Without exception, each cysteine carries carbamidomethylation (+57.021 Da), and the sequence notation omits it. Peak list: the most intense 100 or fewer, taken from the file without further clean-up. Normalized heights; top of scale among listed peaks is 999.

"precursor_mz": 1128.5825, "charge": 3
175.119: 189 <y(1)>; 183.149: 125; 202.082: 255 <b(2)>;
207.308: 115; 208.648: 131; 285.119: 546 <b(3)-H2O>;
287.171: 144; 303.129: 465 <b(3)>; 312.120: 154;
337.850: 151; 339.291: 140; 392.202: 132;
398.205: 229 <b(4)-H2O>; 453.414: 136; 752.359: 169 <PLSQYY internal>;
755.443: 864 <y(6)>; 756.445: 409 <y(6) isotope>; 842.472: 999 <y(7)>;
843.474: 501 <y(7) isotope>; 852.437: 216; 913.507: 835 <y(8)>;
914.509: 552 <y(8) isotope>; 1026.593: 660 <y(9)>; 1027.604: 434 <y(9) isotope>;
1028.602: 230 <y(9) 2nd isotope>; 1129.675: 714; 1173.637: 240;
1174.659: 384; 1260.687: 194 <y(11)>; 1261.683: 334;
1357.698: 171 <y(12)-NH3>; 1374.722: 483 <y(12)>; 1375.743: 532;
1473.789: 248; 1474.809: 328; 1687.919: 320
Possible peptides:
* SNTLPLSQYYVCGLTGGVVNSFLASPIEQIR 90%
Modified residues: only the fixed ones | Formula: C151H239N39O47S | Backbone bonds with an ion: 9 of 30 | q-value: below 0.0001 | Protein: Carrier protein YMC2, mitochondrial (YMC2, P38087) | Taxon: Saccharomyces cerevisiae

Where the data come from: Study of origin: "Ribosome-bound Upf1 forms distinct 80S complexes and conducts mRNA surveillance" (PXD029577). Organism: Saccharomyces cerevisiae. Recorded for this sample: method: Orbitrap Fusion Lumos, C-terminal FLAG tag dataset. Proteolysis: trypsin.